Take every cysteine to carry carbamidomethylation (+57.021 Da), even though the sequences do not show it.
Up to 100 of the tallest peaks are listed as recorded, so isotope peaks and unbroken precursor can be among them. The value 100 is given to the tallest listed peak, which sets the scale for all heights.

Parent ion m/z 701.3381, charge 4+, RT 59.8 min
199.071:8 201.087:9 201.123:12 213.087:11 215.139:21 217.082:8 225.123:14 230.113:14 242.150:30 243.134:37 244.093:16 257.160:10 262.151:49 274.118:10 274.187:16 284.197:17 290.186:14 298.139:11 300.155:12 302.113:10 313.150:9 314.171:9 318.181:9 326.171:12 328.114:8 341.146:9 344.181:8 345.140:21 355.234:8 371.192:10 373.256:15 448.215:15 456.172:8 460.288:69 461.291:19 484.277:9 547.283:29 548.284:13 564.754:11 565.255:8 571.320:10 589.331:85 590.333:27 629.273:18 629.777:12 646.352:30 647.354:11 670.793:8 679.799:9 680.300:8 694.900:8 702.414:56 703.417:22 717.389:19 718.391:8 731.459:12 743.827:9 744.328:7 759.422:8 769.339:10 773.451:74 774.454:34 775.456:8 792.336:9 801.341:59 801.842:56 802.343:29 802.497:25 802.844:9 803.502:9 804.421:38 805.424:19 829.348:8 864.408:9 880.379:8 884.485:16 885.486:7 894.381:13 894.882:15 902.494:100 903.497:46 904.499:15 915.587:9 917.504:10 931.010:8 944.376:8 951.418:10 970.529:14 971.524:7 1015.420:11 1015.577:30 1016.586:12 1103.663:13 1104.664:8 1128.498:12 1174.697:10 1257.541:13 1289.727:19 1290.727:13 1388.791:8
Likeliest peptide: SDM[+15.9949]KHDVDALETQDWLEALESVVR 0.99
Modifications: oxidation on M3; Calculated monoisotopic mass: 2801.3178 Da; Bond coverage: 15 of 23; Protein: Pyruvate dehydrogenase E1 component (aceE, B6ELF6); Organism: Aliivibrio salmonicida; Precursor neutral mass: 2801.323 Da
Labelled peaks:
- 902.494: y8
- 589.331: y5
- 773.451: y7
- 460.288: y4
- 801.341: b14^2+
- 801.842: b14^2+ M+1
- 903.497: y8 M+1
- 243.134: internal-LE
- 774.454: y7 M+1
- 1015.577: y9
- 802.343: b14^2+ M+2
- 590.333: y5 M+1
- 345.140: internal-TQD
- 215.139: internal-LE-CO
- 461.291: y4 M+1
- 629.273: b11^2+
- 244.093: internal-QD
- 274.187: y2
- 884.485: y8-H2O
- 894.882: b15^2+ M+1
- 904.499: y8 M+2
- 373.256: y3
- 230.113: internal-TQ
- 225.123: internal-LE-H2O
- 1257.541: b11
- 894.381: b15^2+
- 300.155: internal-DAL
- 629.777: b11^2+ M+1
- 1016.586: y9 M+1
- 326.171: internal-LET-H2O
- 1128.498: b10
- 1015.420: b9
- 564.754: b10^2+
- 571.320: y5-H2O
- 274.118: internal-DW-CO
- 257.160: y2-NH3
- 951.418: b9-CH4SO
- 302.113: internal-DW
- 314.171: internal-ALE
- 743.827: b13^2+
- 802.844: b14^2+ M+3
- 201.087: internal-EA
- 679.799: b12^2+
- 792.336: b14-H2O^2+
- 829.348: b7
- 199.071: internal-ES-H2O
- 565.255: b10^2+ M+1
- 775.456: y7 M+2
- 670.793: b12-H2O^2+
- 880.379: b8-CH4SO
- 344.181: internal-LET
- 944.376: b8
- 217.082: internal-ES
- 680.300: b12^2+ M+1
- 885.486: y8-H2O M+1
- 744.328: b13^2+ M+1
Probably co-isolated: AIVAEVNEAASGALSAVVADSR (3+, m/z 700.71): y2 262.151, b3 284.197, b4 355.234, y4 448.215, b5 484.277, y5 547.283, y6 646.352, y7 717.389, y8 804.421, y9 917.504

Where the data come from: The sample was sourced from Aliivibrio salmonicida LFI1238. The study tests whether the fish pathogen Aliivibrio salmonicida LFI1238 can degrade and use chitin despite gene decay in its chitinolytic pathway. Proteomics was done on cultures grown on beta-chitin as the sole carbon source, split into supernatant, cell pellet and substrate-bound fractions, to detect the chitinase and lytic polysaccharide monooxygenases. Recorded for this sample: strain: LFI1238; medium: minimal medium with 1% beta-chitin as sole carbon source; time: mid-exponential phase. The proteins had been digested by trypsin. Fragmentation: HCD; instrument: Q Exactive.